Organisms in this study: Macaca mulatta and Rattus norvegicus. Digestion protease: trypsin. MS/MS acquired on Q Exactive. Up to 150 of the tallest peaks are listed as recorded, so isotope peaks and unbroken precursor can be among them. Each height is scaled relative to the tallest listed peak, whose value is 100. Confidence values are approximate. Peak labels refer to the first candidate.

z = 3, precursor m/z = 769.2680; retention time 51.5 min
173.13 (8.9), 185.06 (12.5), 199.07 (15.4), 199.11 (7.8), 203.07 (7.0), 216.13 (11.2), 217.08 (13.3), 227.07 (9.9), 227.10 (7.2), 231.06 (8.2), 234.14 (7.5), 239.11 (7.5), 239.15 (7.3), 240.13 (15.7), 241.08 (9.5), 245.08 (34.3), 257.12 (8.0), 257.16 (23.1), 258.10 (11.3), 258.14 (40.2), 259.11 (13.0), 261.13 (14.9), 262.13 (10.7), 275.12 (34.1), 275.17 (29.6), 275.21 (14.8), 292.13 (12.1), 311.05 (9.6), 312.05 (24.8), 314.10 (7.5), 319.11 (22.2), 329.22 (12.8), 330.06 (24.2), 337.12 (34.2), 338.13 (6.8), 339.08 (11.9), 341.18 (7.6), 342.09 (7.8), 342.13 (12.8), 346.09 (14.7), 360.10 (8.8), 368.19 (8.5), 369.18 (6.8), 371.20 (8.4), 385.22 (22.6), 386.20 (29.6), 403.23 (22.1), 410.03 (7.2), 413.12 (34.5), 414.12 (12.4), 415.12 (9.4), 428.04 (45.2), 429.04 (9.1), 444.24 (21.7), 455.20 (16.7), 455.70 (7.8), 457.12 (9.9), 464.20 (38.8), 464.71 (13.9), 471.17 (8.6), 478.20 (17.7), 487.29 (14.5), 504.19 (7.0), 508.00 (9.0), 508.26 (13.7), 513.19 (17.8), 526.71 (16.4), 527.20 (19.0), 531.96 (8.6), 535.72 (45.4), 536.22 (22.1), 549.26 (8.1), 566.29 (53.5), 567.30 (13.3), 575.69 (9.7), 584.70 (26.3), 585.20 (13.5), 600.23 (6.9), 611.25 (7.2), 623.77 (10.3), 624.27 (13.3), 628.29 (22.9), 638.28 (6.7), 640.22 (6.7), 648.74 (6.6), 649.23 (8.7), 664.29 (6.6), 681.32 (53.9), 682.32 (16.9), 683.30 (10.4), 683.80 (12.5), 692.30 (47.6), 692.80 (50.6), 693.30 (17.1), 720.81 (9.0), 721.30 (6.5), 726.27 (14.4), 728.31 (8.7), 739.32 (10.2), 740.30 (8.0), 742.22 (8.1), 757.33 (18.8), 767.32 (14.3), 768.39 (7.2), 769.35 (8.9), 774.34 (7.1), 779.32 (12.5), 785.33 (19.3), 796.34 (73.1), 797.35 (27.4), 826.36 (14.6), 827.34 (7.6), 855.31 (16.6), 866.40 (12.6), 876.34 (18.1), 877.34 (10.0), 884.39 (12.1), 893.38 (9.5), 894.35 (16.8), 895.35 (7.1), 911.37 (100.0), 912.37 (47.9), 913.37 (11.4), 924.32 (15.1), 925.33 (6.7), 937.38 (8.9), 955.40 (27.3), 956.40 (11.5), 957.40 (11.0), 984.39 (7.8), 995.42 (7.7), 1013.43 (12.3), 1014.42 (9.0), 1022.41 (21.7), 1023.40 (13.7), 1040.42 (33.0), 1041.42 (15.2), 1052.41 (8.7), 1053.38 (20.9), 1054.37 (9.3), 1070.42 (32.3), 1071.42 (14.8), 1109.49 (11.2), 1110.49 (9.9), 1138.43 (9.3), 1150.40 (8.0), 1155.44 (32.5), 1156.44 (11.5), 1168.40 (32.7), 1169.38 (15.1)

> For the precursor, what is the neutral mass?
With 1.00728 as the proton mass, (m/z − 1.00728) × 3 = 2304.782 Da.

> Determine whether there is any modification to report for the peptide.
Yes. What should be reported: phosphorylation on S5 and phosphorylation on S8.

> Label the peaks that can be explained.
275.17: y2 +QK, 403.23: y3 +Q, 566.29: y4 +Y, 681.32: y5 +D, 796.34: y6 +D, 911.37: y7 +D, 1040.42: y8 +E, 1155.44: y9 +D, 216.13: b2 +KS, 329.22: b3 +L, 444.24: b4 +D, 611.25: b5 +S[+79.9663], 726.27: b6 +D, 855.31: b7 +E, 257.16: y2-18, 258.14: y2-17, 385.22: y3-18, 386.20: y3-17, 549.26: y4-17, 664.29: y5-17, 779.32: y6-17, 894.35: y7-17, 1022.41: y8-18, 199.11: b2-17, 628.29: b6-98, 757.33: b7-98, 1053.38: b9-98, 1168.40: b10-98, 584.70: b10-98^2, 203.07: int DD-28, 217.08: int DE-28, 227.07: int DE-18, 231.06: int DD, 245.08: int DE, 257.12: int QQ, 292.13: int YQ, 342.09: int DED-18, 346.09: int DDD, 360.10: int DED, 567.30: y4+i, 585.20: b10-98^2+i, 682.32: y5+i, 797.35: y6+i, 912.37: y7+i, 913.37: y7+2i, 1023.40: y8-18+i, 1041.42: y8+i, 1054.37: b9-98+i, 1156.44: y9+i

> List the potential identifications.
KSLDS[+79.9663]DES[+79.9663]EDEDDDYQQK
Certainty: 0.99
Could also be: none

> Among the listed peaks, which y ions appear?
y2, y3, y4, y5, y6, y7, y8 and y9.

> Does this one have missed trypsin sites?
1 missed, following K1.